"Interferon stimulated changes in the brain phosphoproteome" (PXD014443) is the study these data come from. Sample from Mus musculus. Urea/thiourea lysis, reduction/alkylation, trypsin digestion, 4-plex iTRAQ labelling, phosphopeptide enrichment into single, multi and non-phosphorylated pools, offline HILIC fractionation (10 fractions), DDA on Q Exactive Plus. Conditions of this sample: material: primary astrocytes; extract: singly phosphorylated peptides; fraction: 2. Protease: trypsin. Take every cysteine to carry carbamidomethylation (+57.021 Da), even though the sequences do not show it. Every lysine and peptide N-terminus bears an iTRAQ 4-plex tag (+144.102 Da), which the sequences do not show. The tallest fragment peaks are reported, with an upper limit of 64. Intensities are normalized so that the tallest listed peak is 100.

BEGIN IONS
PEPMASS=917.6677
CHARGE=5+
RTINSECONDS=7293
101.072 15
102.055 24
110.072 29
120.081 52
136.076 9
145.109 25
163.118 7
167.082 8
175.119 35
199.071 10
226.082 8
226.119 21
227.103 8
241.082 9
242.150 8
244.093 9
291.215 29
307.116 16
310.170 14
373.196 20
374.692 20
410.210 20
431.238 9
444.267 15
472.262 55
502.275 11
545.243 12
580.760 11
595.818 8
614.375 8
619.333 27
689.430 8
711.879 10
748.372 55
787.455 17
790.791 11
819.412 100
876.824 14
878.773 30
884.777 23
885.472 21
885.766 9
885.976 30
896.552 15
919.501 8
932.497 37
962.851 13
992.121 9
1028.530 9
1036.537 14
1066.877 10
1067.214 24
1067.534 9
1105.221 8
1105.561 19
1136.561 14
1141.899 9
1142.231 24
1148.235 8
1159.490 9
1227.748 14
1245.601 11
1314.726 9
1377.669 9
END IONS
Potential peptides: {"GGNVFEALIQDDS(+79.97)EEEEEEEENRVLKPAKPEKNR": 0.90}
Chemical formula: C181[13C]12H312N51[15N]4O71P; Precursor error: +11.0 ppm; Matched intensity: 44%; Cleavages seen: 10 of 33; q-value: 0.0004; Protein match: ATP-binding cassette sub-family F member 1 (Abcf1, Q6P542); Location: 126-159; Species: Mus musculus; Order taken from the database: G1-N3, I9-E15, E16-K26, P27-K29, P30-N33
Ion assignments: 101.072 immonium Q, 102.055 immonium E, 120.081 immonium F, 145.109 whole tag, 175.119 y1, 373.196 b3, 444.267 a4, 472.262 b4, 614.375 y8^2, 619.333 b5, 748.372 b6, 787.455 y5, 819.412 b7, 919.501 y19^3, 932.497 b8, 1227.748 y8